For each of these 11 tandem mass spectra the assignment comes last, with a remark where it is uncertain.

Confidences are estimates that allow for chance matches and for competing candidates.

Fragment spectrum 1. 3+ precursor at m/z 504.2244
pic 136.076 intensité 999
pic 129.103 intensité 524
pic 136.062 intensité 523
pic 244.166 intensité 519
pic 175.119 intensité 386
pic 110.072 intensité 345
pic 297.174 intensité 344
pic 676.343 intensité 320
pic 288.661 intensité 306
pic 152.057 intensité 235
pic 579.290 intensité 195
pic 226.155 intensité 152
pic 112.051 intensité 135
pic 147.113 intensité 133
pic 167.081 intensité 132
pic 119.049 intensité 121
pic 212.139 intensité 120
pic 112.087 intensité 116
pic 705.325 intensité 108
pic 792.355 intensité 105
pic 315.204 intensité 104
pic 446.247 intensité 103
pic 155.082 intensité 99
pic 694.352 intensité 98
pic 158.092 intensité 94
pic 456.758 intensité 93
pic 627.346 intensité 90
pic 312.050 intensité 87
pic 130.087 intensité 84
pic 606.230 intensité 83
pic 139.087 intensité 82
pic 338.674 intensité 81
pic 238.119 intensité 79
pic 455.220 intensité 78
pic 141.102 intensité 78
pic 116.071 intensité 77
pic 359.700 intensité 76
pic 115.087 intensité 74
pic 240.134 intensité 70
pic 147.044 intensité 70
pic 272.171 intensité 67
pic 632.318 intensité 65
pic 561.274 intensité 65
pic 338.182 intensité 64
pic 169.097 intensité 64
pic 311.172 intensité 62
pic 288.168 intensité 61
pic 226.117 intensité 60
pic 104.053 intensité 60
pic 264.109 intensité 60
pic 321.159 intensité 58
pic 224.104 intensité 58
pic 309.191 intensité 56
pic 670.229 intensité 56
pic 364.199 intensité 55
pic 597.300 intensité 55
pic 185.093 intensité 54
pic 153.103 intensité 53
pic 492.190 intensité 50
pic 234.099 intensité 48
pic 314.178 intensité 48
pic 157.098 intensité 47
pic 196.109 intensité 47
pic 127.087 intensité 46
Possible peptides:
  KTGPAS[+79.9663]PSGSDMAPK, highly likely
PTMs: phosphorylation on S6
Molecular formula: C59H100N17O25PS
Backbone bonds with an ion: 7 of 14
Marked peaks: y(1)-H2O+ = 129.10, y(2)+ = 244.17, y(2)-H2O+ = 226.16, y(1)+ = 147.11, b(2)-H2O+ = 212.14, y(7)+ = 705.33, y(8)+ = 792.36, y(3)+ = 315.20, y(4)+ = 446.25, y(1)-NH3+ = 130.09, y(5)+ = 561.27, b(7)-H3PO4++ = 311.17, imm(M) = 104.05

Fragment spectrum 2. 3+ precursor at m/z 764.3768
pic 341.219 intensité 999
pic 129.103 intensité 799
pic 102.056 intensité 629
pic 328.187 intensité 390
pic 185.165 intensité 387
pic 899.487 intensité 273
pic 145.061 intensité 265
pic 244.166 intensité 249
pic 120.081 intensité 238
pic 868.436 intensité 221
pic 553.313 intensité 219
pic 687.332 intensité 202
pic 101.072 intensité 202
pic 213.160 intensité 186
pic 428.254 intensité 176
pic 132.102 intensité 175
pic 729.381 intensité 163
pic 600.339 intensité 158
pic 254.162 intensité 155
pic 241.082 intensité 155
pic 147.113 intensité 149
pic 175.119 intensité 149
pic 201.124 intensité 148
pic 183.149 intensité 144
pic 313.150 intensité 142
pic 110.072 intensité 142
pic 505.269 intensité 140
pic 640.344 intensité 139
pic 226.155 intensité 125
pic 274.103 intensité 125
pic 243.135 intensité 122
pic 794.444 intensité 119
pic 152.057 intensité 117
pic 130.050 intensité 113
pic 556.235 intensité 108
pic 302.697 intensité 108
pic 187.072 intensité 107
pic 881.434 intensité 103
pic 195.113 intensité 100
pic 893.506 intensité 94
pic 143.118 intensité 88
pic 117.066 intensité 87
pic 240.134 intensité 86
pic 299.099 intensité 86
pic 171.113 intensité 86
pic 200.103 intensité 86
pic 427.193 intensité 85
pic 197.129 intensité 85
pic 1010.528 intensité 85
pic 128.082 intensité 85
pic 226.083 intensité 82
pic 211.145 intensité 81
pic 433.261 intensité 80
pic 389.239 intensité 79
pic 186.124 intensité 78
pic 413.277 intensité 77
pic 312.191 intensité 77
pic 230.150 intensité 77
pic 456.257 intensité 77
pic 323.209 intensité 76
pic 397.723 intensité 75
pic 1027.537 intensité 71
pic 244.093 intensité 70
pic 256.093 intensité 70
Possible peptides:
  SGEPLTKVDS[+79.9663]AVQGLEATSPPK, more likely than not
  SGEPLT[+79.9663]KVDSAVQGLEATSPPK, less likely
Marked peaks, assuming the first: y(3)+ = 341.22, y(1)-H2O+ = 129.10, imm(E) = 102.06, y(9)+ = 899.49, b(2)+ = 145.06, y(2)+ = 244.17, imm(Q) = 101.07, y(4)+ = 428.25, y(7)+ = 729.38, y(6)+ = 600.34, y(1)+ = 147.11, y(10)-H2O++ = 505.27, y(2)-H2O+ = 226.16, b(3)+ = 274.10, b(8)-H2O+ = 794.44, a(2)+ = 117.07, y(3)++ = 171.11, y(10)-NH3+ = 1010.53, int(PLT) = 312.19, y(3)-H2O+ = 323.21, b(8)-H2O++ = 397.72, y(10)+ = 1027.54, b(3)-H2O+ = 256.09

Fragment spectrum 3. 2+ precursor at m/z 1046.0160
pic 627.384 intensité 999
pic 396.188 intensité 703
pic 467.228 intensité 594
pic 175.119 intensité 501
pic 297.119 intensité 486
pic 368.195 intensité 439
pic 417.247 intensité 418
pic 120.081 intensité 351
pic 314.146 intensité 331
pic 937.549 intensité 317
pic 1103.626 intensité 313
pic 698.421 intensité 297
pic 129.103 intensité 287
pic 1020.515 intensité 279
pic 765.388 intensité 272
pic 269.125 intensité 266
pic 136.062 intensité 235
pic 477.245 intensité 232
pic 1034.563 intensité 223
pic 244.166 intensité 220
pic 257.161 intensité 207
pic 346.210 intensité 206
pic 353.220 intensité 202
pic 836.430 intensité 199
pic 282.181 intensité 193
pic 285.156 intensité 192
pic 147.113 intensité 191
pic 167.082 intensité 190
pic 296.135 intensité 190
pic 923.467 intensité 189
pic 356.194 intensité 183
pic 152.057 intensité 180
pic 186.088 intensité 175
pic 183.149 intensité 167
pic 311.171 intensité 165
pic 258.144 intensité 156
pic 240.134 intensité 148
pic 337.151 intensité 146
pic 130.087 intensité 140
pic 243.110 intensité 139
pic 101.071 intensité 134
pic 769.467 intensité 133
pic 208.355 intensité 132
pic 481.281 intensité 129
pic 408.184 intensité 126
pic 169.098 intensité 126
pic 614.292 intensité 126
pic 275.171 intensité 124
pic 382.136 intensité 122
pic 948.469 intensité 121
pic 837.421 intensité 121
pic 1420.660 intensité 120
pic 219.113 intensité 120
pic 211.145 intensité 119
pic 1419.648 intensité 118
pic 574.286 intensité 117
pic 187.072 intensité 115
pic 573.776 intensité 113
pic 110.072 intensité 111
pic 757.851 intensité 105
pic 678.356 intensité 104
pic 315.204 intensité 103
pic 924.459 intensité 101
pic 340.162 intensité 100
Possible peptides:
  QGGAVAFASTPS[+79.9663]PAAAPIAAQK, more likely than not
  QGGAVAFAST[+79.9663]PSPAAAPIAAQK, less likely
  QGGAVAFAS[+79.9663]TPSPAAAPIAAQK, less likely
Marked peaks, assuming the first: y(6)+ = 627.38, b(5)-NH3+ = 396.19, b(6)-NH3+ = 467.23, b(4)-NH3+ = 297.12, y(4)+ = 417.25, imm(F) = 120.08, b(4)+ = 314.15, y(10)+ = 937.55, y(12)-H3PO4+ = 1103.63, y(7)+ = 698.42, y(1)-H2O+ = 129.10, y(2)-H2O+ = 257.16, y(3)+ = 346.21, int(AAPI) = 353.22, int(API) = 282.18, int(GGAV) = 285.16, y(1)+ = 147.11, b(4)-H2O+ = 296.14, b(2)+ = 186.09, int(PI-CO) = 183.15, int(PAAA) = 311.17, y(2)-NH3+ = 258.14, int(PAA) = 240.13, y(1)-NH3+ = 130.09, b(3)+ = 243.11, a(1)+ = 101.07, int(PIAAQ) = 481.28, int(PA) = 169.10, b(7)-NH3+ = 614.29, y(2)+ = 275.17, int(AF) = 219.11, int(PI) = 211.15

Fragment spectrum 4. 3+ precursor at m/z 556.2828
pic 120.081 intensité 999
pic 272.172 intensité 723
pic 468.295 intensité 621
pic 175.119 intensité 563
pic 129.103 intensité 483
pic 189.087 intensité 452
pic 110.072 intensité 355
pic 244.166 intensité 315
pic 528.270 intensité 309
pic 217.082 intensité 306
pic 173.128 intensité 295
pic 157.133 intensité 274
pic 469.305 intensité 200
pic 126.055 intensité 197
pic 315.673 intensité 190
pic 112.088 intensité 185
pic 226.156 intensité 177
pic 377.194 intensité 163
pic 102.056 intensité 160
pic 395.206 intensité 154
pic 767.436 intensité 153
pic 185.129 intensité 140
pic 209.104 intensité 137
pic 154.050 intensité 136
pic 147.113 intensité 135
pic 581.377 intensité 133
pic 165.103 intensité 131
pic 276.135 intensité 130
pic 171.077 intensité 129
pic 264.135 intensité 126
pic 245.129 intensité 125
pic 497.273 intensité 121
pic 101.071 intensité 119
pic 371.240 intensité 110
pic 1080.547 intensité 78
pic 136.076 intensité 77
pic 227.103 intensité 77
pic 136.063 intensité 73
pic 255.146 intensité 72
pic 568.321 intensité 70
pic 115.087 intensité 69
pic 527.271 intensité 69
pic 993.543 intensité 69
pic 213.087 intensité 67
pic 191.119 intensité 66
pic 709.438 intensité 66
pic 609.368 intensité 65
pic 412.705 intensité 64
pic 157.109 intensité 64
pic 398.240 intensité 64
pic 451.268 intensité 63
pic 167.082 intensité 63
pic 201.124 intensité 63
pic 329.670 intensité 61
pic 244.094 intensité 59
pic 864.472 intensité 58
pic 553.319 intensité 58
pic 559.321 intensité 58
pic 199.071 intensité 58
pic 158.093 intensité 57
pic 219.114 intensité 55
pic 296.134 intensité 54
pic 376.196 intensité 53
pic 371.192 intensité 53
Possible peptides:
  HASVPS[+79.9663]PTTQLPPVR, highly likely
  HASVPSPT[+79.9663]TQLPPVR, less likely
  HASVPSPTT[+79.9663]QLPPVR, less likely
PTMs: phosphorylation on S6
Molecular formula: C70H116N21O24P
Backbone bonds with an ion: 8 of 14
Marked peaks, assuming the first: y(4)+ = 468.30, y(1)+ = 175.12, imm(H) = 110.07, imm(R-NH3) = 112.09, b(4)-H2O+ = 377.19, b(4)+ = 395.21, b(2)+ = 209.10, y(5)+ = 581.38, imm(Q) = 101.07, y(3)+ = 371.24, y(6)+ = 709.44, y(1)-H2O+ = 157.11, y(4)-NH3+ = 451.27, b(7)-H3PO4++ = 329.67, y(1)-NH3+ = 158.09, b(3)+ = 296.13

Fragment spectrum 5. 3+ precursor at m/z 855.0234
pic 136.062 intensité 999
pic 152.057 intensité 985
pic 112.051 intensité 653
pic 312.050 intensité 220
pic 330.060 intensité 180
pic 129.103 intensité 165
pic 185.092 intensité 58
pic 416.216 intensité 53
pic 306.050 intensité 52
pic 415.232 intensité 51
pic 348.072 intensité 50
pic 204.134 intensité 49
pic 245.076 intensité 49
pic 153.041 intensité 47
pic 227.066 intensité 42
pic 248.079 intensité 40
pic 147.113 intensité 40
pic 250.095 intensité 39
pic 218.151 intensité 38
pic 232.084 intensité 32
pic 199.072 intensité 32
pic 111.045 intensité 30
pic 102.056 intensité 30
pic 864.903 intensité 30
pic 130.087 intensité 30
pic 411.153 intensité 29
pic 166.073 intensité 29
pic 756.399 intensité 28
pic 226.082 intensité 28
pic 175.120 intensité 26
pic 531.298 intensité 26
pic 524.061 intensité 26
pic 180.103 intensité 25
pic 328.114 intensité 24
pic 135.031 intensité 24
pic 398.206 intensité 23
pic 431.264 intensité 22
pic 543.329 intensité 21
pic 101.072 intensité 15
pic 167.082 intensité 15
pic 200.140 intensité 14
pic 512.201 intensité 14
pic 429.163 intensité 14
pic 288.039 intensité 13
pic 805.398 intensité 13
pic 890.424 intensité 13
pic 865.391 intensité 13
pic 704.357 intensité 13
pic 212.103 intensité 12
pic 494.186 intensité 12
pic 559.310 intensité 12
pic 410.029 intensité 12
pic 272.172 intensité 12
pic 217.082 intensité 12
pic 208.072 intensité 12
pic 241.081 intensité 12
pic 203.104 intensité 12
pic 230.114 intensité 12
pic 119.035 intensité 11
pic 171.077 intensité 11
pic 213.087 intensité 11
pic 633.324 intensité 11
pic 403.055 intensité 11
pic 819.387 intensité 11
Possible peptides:
  EDT[+79.9663]TTSTPNRESSADADASDNVAK at M+1, highly likely
PTMs: phosphorylation on T3
Molecular formula: C96H157N30O50P
Backbone bonds with an ion: 8 of 23
Marked peaks: y(1)-H2O+ = 129.10, b(2)+ = 245.08, b(2)-H2O+ = 227.07, y(1)+ = 147.11, y(2)+ = 218.15, a(1)+ = 102.06, y(17)-H2O++ = 864.90, y(1)-NH3+ = 130.09, b(3)-H3PO4+ = 328.11, y(4)+ = 431.26, y(2)-H2O+ = 200.14, b(4)-H3PO4+ = 429.16, y(9)+ = 890.42, y(17)-NH3++ = 865.39, y(7)+ = 704.36, a(2)+ = 217.08, y(6)+ = 633.32, y(8)+ = 819.39

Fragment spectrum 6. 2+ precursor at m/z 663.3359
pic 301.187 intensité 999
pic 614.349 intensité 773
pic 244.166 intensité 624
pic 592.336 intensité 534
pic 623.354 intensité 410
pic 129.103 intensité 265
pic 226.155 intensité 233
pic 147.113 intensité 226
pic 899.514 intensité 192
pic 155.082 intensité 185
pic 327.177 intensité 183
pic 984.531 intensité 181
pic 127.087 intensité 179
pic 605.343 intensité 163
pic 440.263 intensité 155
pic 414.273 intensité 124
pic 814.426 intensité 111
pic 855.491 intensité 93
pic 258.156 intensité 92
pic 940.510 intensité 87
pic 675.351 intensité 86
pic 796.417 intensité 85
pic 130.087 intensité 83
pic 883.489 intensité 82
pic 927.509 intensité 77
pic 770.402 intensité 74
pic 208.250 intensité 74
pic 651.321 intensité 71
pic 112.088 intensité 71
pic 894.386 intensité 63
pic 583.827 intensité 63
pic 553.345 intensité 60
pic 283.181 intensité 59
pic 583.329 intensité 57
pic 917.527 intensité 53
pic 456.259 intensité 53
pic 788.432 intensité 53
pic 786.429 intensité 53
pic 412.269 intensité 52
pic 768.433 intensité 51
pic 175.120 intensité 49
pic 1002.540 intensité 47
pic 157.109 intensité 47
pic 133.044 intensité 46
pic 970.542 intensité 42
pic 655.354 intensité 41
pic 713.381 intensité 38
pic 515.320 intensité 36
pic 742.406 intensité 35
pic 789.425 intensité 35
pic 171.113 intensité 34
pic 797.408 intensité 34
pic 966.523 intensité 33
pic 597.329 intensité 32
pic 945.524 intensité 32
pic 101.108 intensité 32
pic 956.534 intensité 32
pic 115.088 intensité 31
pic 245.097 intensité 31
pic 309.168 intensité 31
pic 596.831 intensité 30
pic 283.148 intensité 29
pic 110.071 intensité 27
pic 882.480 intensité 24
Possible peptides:
  RTS[+79.9663]IIC[+57.0215]TIGPK, almost certain
PTMs: phosphorylation on S3 and carbamidomethylation on C6
Molecular formula: C53H97N16O19PS
Backbone bonds with an ion: 8 of 10
Marked peaks: y(3)+ = 301.19, p-H3PO4++ = 614.35, y(2)+ = 244.17, y(1)-H2O+ = 129.10, y(2)-H2O+ = 226.16, y(1)+ = 147.11, int(GP) = 155.08, b(3)-H3PO4+ = 327.18, b(9)-H3PO4+ = 984.53, int(GP-CO) = 127.09, b(4)-H3PO4+ = 440.26, y(4)+ = 414.27, b(7)-H3PO4+ = 814.43, b(2)+ = 258.16, y(6)+ = 675.35, y(1)-NH3+ = 130.09, b(8)-H3PO4+ = 927.51, b(5)+ = 651.32, imm(R-NH3) = 112.09, b(7)-H2O+ = 894.39, b(5)-H3PO4+ = 553.35, y(7)+ = 788.43, imm(C(cam)) = 133.04, y(9)-H3PO4+ = 970.54, b(6)-H3PO4+ = 713.38, y(5)+ = 515.32, int(IG) = 171.11, imm(K) = 101.11

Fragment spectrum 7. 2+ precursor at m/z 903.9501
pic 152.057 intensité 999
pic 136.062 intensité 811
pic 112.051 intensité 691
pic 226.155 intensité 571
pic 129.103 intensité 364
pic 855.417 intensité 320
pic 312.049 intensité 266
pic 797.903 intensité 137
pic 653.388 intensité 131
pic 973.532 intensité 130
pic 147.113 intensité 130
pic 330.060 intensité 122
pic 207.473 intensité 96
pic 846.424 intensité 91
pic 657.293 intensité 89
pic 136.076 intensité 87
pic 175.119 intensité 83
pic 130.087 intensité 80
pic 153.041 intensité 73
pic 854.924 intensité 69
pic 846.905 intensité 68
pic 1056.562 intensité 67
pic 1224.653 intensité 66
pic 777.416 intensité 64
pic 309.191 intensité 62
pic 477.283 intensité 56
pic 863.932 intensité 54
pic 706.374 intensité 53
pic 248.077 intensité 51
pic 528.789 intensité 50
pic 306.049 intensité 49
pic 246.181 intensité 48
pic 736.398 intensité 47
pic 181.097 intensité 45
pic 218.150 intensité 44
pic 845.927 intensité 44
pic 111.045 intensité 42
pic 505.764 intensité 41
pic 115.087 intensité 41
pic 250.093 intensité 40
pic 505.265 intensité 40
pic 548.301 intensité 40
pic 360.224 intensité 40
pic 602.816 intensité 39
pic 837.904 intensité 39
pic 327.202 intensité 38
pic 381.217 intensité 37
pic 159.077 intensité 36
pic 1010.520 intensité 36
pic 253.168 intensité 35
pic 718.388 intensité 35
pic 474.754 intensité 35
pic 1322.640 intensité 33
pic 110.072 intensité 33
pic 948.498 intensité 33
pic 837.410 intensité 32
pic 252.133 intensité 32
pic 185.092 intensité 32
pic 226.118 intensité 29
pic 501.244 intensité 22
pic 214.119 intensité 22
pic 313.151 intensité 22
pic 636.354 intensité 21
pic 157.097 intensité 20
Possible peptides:
  TGTPKPAT[+79.9663]PVAGTSTNVK, highly likely
PTMs: phosphorylation on T8
Molecular formula: C74H128N21O29P
Backbone bonds with an ion: 9 of 17
Marked peaks: y(1)-H2O+ = 129.10, y(10)+ = 973.53, y(1)+ = 147.11, y(1)-NH3+ = 130.09, y(11)-H3PO4+ = 1056.56, y(13)-H3PO4+ = 1224.65, y(8)+ = 777.42, y(7)+ = 706.37, y(11)-H3PO4++ = 528.79, y(2)+ = 246.18, b(8)-H3PO4+ = 736.40, y(5)+ = 548.30, y(3)+ = 360.22, b(2)+ = 159.08, y(13)+ = 1322.64

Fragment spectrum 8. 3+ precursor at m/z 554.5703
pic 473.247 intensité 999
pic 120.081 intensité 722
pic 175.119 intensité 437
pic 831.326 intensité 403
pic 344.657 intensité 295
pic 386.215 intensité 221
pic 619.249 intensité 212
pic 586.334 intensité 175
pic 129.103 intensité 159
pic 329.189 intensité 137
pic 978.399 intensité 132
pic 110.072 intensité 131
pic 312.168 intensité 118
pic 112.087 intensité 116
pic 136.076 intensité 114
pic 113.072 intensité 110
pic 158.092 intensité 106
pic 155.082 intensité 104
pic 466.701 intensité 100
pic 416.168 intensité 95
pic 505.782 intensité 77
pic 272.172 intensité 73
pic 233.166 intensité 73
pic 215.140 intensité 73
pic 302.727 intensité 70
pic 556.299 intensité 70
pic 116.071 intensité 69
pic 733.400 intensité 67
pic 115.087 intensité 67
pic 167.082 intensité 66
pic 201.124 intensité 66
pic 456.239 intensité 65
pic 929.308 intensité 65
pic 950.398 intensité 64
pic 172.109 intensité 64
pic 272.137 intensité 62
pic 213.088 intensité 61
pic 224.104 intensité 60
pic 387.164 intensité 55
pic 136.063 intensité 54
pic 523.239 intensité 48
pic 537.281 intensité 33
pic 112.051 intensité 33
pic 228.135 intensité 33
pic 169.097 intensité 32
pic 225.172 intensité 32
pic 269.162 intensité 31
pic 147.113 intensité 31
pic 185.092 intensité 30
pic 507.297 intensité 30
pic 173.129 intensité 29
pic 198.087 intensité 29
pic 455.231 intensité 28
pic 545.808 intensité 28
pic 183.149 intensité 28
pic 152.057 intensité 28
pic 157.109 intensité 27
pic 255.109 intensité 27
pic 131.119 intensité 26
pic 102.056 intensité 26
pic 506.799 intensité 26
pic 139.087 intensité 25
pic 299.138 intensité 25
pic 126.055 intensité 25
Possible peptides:
  DRDYS[+79.9663]PDFISGPGR, almost certain
PTMs: phosphorylation on S5
Molecular formula: C68H101N20O27P
Backbone bonds with an ion: 8 of 13
Marked peaks: y(5)+ = 473.25, imm(F) = 120.08, y(1)+ = 175.12, b(7)-H3PO4+ = 831.33, y(4)+ = 386.22, b(5)-H3PO4+ = 619.25, y(6)+ = 586.33, y(3)+ = 329.19, b(8)-H3PO4+ = 978.40, y(3)-NH3+ = 312.17, imm(R-NH3) = 112.09, imm(Y) = 136.08, y(1)-NH3+ = 158.09, int(GP) = 155.08, b(7)-H3PO4++ = 416.17, y(7)+ = 733.40, int(IS) = 201.12, b(7)+ = 929.31, b(2)+ = 272.14, int(PD) = 213.09, b(3)+ = 387.16, int(PD-CO) = 185.09, int(IS-CO) = 173.13, y(5)-H2O+ = 455.23, y(1)-H2O+ = 157.11, b(2)-NH3+ = 255.11, int(SGPG) = 299.14

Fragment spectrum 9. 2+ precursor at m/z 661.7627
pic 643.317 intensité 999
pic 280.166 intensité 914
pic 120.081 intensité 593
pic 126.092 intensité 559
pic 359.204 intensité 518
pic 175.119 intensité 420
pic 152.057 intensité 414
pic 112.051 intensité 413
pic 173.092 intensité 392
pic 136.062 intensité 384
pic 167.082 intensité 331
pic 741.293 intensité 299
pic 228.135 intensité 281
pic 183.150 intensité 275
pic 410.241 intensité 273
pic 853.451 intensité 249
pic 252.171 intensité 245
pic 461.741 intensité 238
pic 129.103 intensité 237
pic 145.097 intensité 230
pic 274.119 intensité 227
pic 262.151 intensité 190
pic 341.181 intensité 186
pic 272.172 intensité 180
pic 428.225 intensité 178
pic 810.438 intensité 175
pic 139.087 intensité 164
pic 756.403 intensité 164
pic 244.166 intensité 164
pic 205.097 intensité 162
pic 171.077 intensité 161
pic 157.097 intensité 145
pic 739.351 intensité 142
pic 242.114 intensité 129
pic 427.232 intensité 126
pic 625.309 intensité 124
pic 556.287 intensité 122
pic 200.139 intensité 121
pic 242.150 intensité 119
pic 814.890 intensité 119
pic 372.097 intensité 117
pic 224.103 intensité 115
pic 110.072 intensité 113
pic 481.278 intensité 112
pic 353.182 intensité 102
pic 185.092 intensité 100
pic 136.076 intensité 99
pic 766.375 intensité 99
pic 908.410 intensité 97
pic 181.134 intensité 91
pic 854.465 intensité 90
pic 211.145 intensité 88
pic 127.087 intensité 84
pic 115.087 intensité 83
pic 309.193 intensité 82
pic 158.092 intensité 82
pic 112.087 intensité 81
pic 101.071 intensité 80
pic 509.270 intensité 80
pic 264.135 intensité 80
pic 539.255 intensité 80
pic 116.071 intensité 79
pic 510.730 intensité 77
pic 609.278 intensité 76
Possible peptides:
  FGS[+79.9663]PISQS[+79.9663]PSR, almost certain
PTMs: phosphorylation on S3 and phosphorylation on S8
Molecular formula: C50H81N15O23P2
Backbone bonds with an ion: 6 of 10
Marked peaks: y(6)-H3PO4+ = 643.32, imm(F) = 120.08, y(3)+ = 359.20, y(1)+ = 175.12, y(6)+ = 741.29, y(8)-H3PO4+ = 853.45, b(3)-H3PO4+ = 274.12, y(2)+ = 262.15, y(4)-H3PO4+ = 428.23, y(7)-H3PO4+ = 756.40, b(2)+ = 205.10, y(8)-H3PO4++ = 427.23, y(5)-H3PO4+ = 556.29, b(3)+ = 372.10, y(1)-NH3+ = 158.09, imm(R-NH3) = 112.09, imm(Q) = 101.07, y(9)-H3PO4++ = 510.73

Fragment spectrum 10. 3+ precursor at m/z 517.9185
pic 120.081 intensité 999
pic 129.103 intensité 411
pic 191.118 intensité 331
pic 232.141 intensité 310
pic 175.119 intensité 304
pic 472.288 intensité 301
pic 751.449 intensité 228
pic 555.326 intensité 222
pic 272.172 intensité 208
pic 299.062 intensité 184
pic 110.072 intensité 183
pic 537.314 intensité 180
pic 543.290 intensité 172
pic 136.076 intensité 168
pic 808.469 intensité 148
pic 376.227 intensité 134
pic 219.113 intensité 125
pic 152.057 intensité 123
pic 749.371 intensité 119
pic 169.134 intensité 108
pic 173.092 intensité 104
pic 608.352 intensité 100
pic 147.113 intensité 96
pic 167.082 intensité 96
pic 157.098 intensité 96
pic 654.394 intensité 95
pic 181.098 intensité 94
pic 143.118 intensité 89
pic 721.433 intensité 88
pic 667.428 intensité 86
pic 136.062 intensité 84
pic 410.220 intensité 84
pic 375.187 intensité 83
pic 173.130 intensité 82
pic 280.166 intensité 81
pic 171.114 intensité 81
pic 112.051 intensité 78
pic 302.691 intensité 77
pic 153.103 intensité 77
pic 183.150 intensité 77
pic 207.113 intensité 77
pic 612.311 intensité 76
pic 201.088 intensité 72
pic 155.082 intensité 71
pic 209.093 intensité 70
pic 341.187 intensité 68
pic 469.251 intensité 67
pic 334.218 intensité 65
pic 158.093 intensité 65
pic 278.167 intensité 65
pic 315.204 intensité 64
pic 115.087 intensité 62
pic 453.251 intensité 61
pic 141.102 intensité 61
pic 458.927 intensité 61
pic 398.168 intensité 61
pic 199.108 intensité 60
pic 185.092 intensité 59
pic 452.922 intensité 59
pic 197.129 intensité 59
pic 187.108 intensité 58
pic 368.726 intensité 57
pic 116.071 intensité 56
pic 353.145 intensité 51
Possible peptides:
  VGDGSVSTPVT[+79.9663]PISR, almost certain
PTMs: phosphorylation on T11
Molecular formula: C62H107N18O26P
Backbone bonds with an ion: 4 of 14
Marked peaks: a(2)+ = 129.10, y(1)+ = 175.12, y(4)+ = 472.29, y(7)-H3PO4+ = 751.45, y(5)-H3PO4+ = 555.33, y(7)-H3PO4++ = 376.23, b(2)+ = 157.10, y(6)-H3PO4+ = 654.39, int(SVST) = 375.19, y(11)++ = 612.31, y(1)-NH3+ = 158.09, y(5)-H3PO4++ = 278.17, b(5)-H2O+ = 398.17

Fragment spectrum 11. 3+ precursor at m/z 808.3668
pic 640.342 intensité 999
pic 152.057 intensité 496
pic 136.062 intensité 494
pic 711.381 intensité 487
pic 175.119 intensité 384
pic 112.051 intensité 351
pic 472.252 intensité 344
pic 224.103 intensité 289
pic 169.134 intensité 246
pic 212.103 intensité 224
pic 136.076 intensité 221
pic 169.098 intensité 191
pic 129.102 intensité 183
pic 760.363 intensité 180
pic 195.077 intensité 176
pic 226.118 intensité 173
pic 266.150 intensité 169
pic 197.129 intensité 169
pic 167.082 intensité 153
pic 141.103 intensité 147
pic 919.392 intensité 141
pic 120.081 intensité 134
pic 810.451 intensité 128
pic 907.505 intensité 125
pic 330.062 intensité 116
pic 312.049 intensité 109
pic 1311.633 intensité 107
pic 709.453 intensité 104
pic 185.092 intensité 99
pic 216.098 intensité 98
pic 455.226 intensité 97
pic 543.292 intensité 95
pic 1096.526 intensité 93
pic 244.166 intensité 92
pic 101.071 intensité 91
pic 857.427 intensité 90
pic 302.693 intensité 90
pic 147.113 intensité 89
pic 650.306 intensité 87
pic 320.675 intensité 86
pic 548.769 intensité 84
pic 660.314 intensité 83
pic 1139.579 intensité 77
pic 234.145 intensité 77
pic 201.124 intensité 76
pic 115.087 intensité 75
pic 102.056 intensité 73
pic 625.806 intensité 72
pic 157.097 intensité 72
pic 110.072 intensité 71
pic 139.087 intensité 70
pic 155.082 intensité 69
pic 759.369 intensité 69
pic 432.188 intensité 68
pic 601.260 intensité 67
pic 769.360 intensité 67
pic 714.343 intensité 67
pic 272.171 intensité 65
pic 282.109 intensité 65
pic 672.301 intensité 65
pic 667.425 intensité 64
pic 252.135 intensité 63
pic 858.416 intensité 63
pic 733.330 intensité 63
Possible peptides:
  NPSSQSLNSVGDYS[+79.9663]PVAPAPAER, highly likely
PTMs: phosphorylation on S14
Molecular formula: C99H156N29O40P
Backbone bonds with an ion: 10 of 22
Marked peaks: y(6)+ = 640.34, y(7)+ = 711.38, y(1)+ = 175.12, y(4)+ = 472.25, b(2)+ = 212.10, imm(Y) = 136.08, b(2)-NH3+ = 195.08, int(PAP) = 266.15, y(8)+ = 810.45, y(9)+ = 907.51, y(13)-H3PO4+ = 1311.63, y(4)-NH3+ = 455.23, y(5)+ = 543.29, imm(Q) = 101.07, y(6)++ = 320.68, y(11)-H3PO4+ = 1139.58, imm(E) = 102.06, b(6)+ = 601.26, b(7)+ = 714.34, b(3)-NH3+ = 282.11

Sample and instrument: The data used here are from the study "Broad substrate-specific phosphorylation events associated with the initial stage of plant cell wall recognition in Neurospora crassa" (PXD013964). Source species: Neurospora crassa. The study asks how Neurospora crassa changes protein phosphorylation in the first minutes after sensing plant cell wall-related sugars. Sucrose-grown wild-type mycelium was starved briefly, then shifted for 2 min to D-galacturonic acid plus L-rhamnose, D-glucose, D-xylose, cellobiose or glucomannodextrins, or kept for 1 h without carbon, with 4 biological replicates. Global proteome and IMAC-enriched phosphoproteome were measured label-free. Digestion protease: trypsin. Source instrument: Q Exactive.